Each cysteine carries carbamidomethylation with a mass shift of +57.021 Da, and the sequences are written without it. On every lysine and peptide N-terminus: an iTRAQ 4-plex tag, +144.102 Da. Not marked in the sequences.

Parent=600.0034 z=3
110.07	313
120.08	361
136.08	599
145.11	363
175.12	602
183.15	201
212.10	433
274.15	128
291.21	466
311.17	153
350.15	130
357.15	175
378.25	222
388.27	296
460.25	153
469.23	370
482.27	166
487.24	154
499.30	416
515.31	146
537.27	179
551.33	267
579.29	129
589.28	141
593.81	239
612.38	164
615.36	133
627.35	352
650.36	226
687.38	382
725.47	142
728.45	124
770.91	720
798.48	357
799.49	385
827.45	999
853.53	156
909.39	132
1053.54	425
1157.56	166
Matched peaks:
ion	m/z
y1+ +R	175.12
y4+ +PNL	499.30
y5+ +L	612.38
y6+ +L	725.47
y7+ +Q	853.53
y10++ +ERD	627.35
y13++ +SAE	770.91
b8++	537.27
b9++ +L	593.81
b10++ +L	650.36
y4-NH3+	482.27
a3+	388.27
tag ion	145.11
Possible peptides:
1) LSAEERDQLLPNLR, probability 99%
Elemental formula: C74[13C]3H132N23[15N]O25; Theoretical neutral mass: 1796.9866 Da; Mass error: +1.0 ppm; Explained intensity: 34%; Bond coverage: 7 of 13; Protein match: Pterin-4-alpha-carbinolamine dehydratase (Pcbd1, P61458); Species: Mus musculus

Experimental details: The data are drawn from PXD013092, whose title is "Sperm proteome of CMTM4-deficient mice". The sample is from Mus musculus. The digest was prepared with trypsin. Spectra from Q Exactive.